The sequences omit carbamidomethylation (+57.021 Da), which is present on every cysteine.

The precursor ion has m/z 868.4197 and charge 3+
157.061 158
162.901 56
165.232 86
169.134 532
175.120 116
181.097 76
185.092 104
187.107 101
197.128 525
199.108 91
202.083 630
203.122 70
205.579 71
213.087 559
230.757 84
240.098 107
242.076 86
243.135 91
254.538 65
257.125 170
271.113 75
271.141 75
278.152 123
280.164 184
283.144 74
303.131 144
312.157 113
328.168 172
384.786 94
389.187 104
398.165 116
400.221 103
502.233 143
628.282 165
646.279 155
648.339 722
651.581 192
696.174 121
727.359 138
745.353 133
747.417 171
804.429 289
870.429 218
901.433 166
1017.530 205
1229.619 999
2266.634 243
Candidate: SNTPVMVDGKDVMPDVNGVLEQMK
ID confidence: 90%
Alternatives: none close
PTMs: none; Molecular formula: C109H183N29O38S3; Calculated mass: 2602.2441 Da; Precursor error: -2.6 ppm; Explained intensity: 68%; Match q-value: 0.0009; Neutral mass: 2602.237 Da; Order not fixed by the main ion series: S1-N2, P4-M13, P14-D15, V16-N17, L20-Q22, M23-K24
Annotation:
169.13 internal PV-CO
181.10 internal TP-H2O
185.09 internal PD-CO
197.13 internal PV
199.11 internal TP
202.08 b2
213.09 internal PD
243.14 internal LE
271.14 internal VNG
278.15 y2
303.13 b3
312.16 internal PDV
328.17 internal PVM
389.19 y3-NH3
400.22 internal VDGK
502.23 internal LEQM
648.34 y5
727.36 b14-H2O++
747.42 y6
804.43 y7
901.43 y8-NH3
1017.53 y9
1229.62 y11

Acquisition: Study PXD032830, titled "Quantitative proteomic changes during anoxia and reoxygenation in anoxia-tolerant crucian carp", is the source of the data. Proteolysis was carried out with trypsin. The mass spectrometer was Q Exactive.